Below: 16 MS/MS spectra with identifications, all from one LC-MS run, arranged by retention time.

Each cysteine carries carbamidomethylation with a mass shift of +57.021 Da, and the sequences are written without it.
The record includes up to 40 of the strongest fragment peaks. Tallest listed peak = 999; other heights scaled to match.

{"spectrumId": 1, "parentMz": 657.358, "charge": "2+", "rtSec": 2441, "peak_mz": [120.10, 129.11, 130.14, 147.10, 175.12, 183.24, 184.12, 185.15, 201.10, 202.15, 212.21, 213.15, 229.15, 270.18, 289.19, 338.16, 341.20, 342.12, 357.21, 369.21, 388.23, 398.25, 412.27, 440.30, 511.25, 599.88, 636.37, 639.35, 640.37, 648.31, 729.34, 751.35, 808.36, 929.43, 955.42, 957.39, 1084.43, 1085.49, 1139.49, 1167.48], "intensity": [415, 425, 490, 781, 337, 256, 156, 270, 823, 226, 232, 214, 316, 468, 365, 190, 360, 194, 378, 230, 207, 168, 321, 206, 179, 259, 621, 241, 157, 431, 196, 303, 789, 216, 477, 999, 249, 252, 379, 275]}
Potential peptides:
  DLNSIREEPIK [high, 90%]
Bond coverage: 4 of 10 | Organism: Salmonella phage
Assigned peaks: 957.39 (b8), 201.10 (a2), 147.10 (y1), 648.31 (precursor-H2O++), 129.11 (y1-H2O), 357.21 (y3), 229.15 (b2), 1167.48 (b10), 599.88 (y10++), 1085.49 (y9), 929.43 (a8)

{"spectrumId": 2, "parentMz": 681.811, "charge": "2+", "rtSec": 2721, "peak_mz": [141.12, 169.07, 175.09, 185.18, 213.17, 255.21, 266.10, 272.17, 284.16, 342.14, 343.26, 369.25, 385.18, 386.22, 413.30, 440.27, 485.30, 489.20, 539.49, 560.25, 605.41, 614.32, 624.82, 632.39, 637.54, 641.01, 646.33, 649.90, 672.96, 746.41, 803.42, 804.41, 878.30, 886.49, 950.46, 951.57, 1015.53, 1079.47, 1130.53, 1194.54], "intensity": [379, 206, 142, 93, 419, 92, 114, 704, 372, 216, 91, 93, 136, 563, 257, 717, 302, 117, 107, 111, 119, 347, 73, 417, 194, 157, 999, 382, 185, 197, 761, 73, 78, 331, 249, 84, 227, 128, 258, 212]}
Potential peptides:
  APDEM[+15.9949]GNFVNPR [very high, 99%]
Bond coverage: 11 of 11 | Organism: Salmonella phage
Assigned peaks: 646.33 (y11++), 803.42 (y7), 272.17 (y2), 386.22 (y3), 632.39 (y5), 141.12 (a2), 284.16 (b3), 614.32 (y5-H2O), 485.30 (y4), 413.30 (b4), 950.46 (y8), 1194.54 (y10), 169.07 (b2), 746.41 (y6), 637.54 (y11-H2O++), 672.96 (precursor-H2O++), 175.09 (y1), 385.18 (a4), 1079.47 (y9), 266.10 (b3-H2O), 560.25 (b5), 369.25 (y3-NH3), 255.21 (y2-NH3), 951.57 (y8 iso1), 878.30 (b8), 804.41 (y7 iso1)

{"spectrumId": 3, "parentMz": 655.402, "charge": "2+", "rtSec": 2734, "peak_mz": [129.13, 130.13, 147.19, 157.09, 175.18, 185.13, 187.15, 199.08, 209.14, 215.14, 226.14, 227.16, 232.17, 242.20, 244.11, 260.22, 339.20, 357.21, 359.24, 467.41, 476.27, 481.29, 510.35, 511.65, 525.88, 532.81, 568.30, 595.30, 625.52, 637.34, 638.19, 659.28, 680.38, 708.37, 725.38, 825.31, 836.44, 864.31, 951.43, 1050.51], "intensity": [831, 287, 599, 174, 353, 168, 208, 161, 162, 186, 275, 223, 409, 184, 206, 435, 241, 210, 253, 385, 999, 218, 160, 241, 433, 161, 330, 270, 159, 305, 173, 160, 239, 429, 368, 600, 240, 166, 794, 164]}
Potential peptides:
  RPVQNLKDVLK [very high, 99%]
Bond coverage: 7 of 10
Assigned peaks: 476.27 (b8++), 129.13 (a1), 951.43 (b8), 147.19 (y1), 260.22 (y2), 525.88 (b9++), 708.37 (b6), 226.14 (a2), 595.30 (b5), 359.24 (y3), 836.44 (b7), 680.38 (a6), 481.29 (b4), 242.20 (y2-H2O), 1050.51 (b9)

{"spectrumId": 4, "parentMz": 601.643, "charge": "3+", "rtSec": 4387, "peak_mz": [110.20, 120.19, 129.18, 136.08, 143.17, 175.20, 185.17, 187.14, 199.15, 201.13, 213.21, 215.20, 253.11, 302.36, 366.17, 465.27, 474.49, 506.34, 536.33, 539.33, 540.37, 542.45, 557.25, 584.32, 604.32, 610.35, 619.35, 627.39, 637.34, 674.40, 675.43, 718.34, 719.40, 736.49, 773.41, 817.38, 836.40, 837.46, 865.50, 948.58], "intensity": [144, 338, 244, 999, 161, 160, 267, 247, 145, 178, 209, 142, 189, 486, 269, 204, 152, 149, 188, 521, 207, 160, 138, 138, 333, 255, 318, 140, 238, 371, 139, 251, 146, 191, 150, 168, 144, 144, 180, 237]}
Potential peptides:
  DHLVATVETYAPLM[+15.9949]AR [very high, 99%]
Bond coverage: 12 of 15
Assigned peaks: 136.08 (imm(Y)), 302.36 (y5++), 674.40 (y6), 619.35 (b6-H2O), 366.17 (b3), 718.34 (b7-H2O), 637.34 (b6), 465.27 (b4), 736.49 (b7), 253.11 (b2), 536.33 (b5), 865.50 (b8), 175.20 (y1), 506.34 (y4), 110.20 (imm(H)), 837.46 (y7), 675.43 (y6 iso1)

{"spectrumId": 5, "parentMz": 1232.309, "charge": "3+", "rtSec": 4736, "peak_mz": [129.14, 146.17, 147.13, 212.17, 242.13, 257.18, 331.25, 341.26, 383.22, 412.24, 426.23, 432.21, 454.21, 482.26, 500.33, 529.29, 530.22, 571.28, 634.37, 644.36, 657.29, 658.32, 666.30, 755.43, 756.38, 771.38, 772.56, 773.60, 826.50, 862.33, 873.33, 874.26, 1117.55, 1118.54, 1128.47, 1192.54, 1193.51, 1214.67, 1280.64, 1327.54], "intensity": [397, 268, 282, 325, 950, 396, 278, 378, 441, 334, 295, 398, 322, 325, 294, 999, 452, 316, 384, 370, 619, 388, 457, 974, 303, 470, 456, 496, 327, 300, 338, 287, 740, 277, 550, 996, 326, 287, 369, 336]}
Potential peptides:
  QQPGHENVTQQTLTLTFNSSGVLTNIDNKPALTK [high, 90%]
Bond coverage: 10 of 33
Assigned peaks: 529.29 (y5), 1117.55 (y21++), 657.29 (y6), 771.38 (y7), 530.22 (y5 iso1), 432.21 (y4), 257.18 (b2), 873.33 (b8-NH3), 1327.54 (y12), 862.33 (a8), 500.33 (y9++), 1214.67 (y11), 147.13 (y1)

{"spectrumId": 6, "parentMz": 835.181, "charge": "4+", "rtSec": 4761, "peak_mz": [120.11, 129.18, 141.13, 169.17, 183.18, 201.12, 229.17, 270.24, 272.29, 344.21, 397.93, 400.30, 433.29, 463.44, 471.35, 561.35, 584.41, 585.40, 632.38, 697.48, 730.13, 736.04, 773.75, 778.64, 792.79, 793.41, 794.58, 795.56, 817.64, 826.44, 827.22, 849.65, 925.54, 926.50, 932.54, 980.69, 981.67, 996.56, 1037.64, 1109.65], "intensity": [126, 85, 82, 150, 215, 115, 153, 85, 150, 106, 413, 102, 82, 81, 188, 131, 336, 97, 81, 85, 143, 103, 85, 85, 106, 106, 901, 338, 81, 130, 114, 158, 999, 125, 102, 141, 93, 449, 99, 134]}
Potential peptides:
  IDPATGEQEIAHHVGEQIFDGNGQPIIAKPR [high, 90%]
Bond coverage: 9 of 30 | Organism: Salmonella phage
Assigned peaks: 794.58 (y7), 397.93 (y7++), 795.56 (y7 iso1), 584.41 (y5), 471.35 (y4), 229.17 (b2), 272.29 (y2), 730.13 (b20+++), 120.11 (imm(F)), 201.12 (a2), 400.30 (y3), 585.40 (y5 iso1), 778.64 (b15++), 697.48 (y6)

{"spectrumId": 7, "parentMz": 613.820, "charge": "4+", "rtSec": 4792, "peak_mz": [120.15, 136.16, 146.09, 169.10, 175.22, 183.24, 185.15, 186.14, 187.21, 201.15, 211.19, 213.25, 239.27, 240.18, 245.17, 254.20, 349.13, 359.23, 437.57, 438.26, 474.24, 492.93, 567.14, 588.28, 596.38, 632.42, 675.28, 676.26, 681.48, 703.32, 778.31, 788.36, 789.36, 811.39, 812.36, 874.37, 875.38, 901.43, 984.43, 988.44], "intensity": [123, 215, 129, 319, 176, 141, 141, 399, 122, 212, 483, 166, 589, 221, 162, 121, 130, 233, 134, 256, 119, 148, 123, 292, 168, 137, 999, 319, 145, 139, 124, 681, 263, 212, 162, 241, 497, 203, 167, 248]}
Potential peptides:
  ANYSNPPAHGASIVATILSNDALR [high, 90%]
Bond coverage: 8 of 23
Assigned peaks: 675.28 (y6), 788.36 (y7), 186.14 (b2), 169.10 (b2-NH3), 676.26 (y6 iso1), 588.28 (y5), 789.36 (y7 iso1), 359.23 (y3), 136.16 (imm(Y)), 901.43 (y8), 175.22 (y1 or b3++), 984.43 (y9-H2O), 681.48 (b14-H2O++), 349.13 (b3), 474.24 (y4)

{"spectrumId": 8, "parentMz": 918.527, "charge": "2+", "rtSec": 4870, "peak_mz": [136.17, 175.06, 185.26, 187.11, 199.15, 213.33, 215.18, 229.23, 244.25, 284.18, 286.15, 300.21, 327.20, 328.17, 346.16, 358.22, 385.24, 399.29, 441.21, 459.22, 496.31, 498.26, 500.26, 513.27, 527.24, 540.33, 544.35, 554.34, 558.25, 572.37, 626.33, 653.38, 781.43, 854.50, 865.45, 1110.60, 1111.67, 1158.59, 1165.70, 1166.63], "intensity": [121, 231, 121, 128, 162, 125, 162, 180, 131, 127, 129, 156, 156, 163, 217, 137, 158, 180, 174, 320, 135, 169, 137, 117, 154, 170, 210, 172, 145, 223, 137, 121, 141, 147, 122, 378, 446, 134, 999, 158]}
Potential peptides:
  LTEDLVPGVVTLTTLHK [high, 90%]
Bond coverage: 6 of 16
Assigned peaks: 1165.70 (y11), 459.22 (b4), 572.37 (b5), 544.35 (a5), 441.21 (b4-H2O), 554.34 (b5-H2O), 498.26 (y4), 215.18 (b2), 1166.63 (y11 iso1), 187.11 (a2), 284.18 (y2), 653.38 (b6-H2O)

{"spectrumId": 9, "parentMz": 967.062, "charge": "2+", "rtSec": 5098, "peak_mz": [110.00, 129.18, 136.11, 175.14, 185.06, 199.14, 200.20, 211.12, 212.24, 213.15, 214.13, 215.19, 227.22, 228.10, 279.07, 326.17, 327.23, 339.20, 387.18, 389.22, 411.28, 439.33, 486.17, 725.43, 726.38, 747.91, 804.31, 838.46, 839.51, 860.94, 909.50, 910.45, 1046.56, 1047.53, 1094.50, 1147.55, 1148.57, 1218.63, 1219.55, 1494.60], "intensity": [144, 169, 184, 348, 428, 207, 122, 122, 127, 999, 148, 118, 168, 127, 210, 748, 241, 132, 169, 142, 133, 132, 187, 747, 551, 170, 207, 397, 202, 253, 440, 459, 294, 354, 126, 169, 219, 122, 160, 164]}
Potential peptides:
  IAVELSLLTFVRSSELR [high, 90%]
  VLLICDATHALPIQVLR at M+1 [very low, 5%]
The evidence is split between these peptides.
Bond coverage: 4 of 16
Assigned peaks (best match): 910.45 (y16++), 185.06 (b2), 175.14 (y1), 486.17 (y4-H2O), 1094.50 (y9)

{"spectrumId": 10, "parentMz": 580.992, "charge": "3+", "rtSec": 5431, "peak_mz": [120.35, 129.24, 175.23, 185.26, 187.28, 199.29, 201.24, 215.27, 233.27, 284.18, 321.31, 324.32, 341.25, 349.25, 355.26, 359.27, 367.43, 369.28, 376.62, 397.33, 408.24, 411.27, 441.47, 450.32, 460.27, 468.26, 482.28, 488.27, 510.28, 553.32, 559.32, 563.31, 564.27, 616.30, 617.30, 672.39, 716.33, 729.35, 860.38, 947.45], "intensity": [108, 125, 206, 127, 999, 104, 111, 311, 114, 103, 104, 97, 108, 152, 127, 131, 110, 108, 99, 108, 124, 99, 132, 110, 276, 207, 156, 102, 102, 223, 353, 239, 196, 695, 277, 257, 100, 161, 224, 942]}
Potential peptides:
  QVLSQLTELLGVGNNR [high, 90%]
Bond coverage: 7 of 15
Assigned peaks: 616.30 (y6), 559.32 (y5), 617.30 (y6 iso1), 460.27 (y4), 563.31 (b10++), 175.23 (y1), 729.35 (y7), 441.47 (b8-H2O++), 450.32 (b8++), 341.25 (b3), 411.27 (b4-NH3)

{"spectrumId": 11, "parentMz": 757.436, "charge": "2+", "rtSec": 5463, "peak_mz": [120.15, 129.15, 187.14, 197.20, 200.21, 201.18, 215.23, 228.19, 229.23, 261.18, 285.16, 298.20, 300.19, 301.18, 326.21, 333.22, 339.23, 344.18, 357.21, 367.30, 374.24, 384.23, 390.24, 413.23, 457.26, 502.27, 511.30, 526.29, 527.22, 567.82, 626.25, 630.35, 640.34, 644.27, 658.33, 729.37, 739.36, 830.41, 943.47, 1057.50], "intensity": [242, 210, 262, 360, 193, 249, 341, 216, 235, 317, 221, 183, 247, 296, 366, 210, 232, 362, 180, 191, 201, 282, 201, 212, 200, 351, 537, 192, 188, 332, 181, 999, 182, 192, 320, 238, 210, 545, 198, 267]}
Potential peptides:
  LTELNISIPSLWK [very high, 99%]
Bond coverage: 7 of 12
Assigned peaks: 630.35 (y5), 830.41 (y7), 326.21 (b3-H2O), 344.18 (b3), 197.20 (b2-H2O), 215.23 (b2), 1057.50 (y9), 187.14 (a2), 129.15 (y1-H2O), 333.22 (y2), 457.26 (b4), 943.47 (y8)

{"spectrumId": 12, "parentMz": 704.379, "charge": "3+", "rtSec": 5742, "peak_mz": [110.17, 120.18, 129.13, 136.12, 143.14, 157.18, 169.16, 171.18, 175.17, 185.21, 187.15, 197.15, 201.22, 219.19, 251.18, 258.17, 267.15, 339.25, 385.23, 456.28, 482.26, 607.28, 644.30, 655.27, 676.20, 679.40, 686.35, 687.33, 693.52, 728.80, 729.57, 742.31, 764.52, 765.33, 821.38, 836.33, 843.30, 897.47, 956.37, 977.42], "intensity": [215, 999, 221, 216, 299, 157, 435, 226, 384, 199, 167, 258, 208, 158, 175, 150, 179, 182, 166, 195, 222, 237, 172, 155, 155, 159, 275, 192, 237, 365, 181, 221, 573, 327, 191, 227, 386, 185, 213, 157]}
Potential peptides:
  GLFPVGLDVSGLITSAQHGDK [high, 90%]
Bond coverage: 8 of 20 | Organism: Salmonella phage
Assigned peaks: 120.18 (imm(F)), 764.52 (b16++), 843.30 (y8), 728.80 (b15++), 143.14 (a2), 607.28 (y12++), 171.18 (b2), 742.31 (y7), 129.13 (y1-H2O), 110.17 (imm(H)), 956.37 (y9), 456.28 (y4), 897.47 (y18++ or b18++), 655.27 (y6)

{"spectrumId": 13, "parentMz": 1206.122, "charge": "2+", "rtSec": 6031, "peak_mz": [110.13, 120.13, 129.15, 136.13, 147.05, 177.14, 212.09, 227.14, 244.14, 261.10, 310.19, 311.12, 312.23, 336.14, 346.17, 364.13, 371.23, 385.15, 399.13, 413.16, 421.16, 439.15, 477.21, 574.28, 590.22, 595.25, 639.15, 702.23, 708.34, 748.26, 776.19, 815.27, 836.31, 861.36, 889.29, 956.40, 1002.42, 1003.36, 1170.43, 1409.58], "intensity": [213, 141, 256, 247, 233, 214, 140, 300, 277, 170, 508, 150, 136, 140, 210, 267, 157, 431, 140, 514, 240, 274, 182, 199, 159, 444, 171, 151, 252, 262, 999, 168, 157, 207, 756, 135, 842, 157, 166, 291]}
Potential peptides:
  [-17.0265]-QPGFPEHILPAYLEQLGVEYK [very high, 99%]
Bond coverage: 12 of 20
Assigned peaks: 776.19 (b7), 1002.42 (b9), 889.29 (b8), 413.16 (b4), 310.19 (y2), 595.25 (y5), 385.15 (a4), 1409.58 (y12), 439.15 (y3), 748.26 (a7), 708.34 (y6), 136.13 (imm(Y)), 421.16 (y3-H2O), 147.05 (y1), 110.13 (imm(H)), 861.36 (a8), 639.15 (b6), 1170.43 (b11), 836.31 (y7), 1003.36 (b9 iso1), 120.13 (imm(F))

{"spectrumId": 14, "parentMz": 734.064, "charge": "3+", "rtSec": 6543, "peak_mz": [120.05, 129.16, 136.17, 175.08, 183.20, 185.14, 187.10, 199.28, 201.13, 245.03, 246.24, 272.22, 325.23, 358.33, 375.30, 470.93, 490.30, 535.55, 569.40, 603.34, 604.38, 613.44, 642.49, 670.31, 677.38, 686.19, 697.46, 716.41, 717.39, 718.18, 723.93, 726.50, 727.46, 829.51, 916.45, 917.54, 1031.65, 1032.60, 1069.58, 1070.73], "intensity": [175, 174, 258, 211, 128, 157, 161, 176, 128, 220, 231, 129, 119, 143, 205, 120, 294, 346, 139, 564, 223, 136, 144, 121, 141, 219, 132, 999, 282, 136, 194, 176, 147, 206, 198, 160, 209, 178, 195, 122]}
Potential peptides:
  KLHYALVDEVDSILIDEAR at M+1 [high, 90%]
Bond coverage: 13 of 18
Assigned peaks: 716.41 (y6), 603.34 (y5), 535.55 (b9++), 490.30 (y4), 717.39 (y6 iso1), 136.17 (imm(Y)), 246.24 (y2), 604.38 (y5 iso1), 686.19 (b12++), 175.08 (y1), 1031.65 (y9), 829.51 (y7), 375.30 (y3), 916.45 (y8), 1069.58 (b9), 726.50 (b6), 642.49 (b11++), 613.44 (b5), 1070.73 (b9 iso1), 470.93 (b8++)

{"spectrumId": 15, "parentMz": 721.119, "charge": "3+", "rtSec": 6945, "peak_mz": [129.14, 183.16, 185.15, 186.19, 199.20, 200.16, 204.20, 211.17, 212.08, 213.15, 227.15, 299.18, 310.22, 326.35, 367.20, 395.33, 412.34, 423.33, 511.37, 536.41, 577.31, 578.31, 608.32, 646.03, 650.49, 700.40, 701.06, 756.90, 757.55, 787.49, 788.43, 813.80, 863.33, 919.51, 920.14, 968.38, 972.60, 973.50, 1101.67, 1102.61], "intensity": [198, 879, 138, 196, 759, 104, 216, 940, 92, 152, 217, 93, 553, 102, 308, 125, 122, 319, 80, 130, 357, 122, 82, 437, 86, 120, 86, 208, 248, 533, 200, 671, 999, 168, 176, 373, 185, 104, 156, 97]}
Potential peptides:
  LIPLVILNALEGKPLPIYGK [very high, 99%]
Bond coverage: 13 of 19
Assigned peaks: 863.33 (y16++), 199.20 (a2), 813.80 (y15++), 787.49 (y7), 646.03 (y18+++), 968.38 (y18++), 577.31 (y5), 367.20 (y3), 227.15 (b2), 204.20 (y2), 756.90 (y14++), 788.43 (y7 iso1), 129.14 (y1-H2O), 186.19 (y2-H2O), 972.60 (y9), 919.51 (y17++), 1101.67 (y10), 536.41 (b5), 578.31 (y5 iso1), 700.40 (y13++), 973.50 (y9 iso1), 1102.61 (y10 iso1), 608.32 (y11++)

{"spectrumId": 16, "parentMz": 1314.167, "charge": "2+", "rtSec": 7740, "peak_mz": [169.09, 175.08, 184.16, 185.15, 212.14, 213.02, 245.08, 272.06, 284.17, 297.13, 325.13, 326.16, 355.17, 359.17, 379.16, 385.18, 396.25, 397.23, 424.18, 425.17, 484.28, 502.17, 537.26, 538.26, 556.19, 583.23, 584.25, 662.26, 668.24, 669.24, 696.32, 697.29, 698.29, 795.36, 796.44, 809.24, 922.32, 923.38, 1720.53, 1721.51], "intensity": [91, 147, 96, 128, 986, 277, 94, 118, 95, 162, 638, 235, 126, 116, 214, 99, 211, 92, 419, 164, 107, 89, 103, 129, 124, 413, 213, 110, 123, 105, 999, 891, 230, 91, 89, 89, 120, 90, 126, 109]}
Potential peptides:
  [-17.0265]-QLFPNLVIPDLDDIELFNCNVR [high, 90%]
Bond coverage: 7 of 21 | Organism: Salmonella phage
Assigned peaks: 696.32 (b6), 583.23 (b5), 584.25 (b5 iso1), 175.08 (y1), 355.17 (b3-NH3), 668.24 (a6), 922.32 (y7), 662.26 (y5), 795.36 (b7), 923.38 (y7 iso1), 809.24 (y6)

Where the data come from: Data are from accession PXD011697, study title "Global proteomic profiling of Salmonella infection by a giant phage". The sample analysed here came from Salmonella phage SPN3US. The sample: material: cells; medium: M9CA medium with glucose. Proteins were proteolysed with trypsin. What were the spectra measured on? Orbitrap Fusion Lumos. Expect fragment mass errors of up to 0.5 m/z.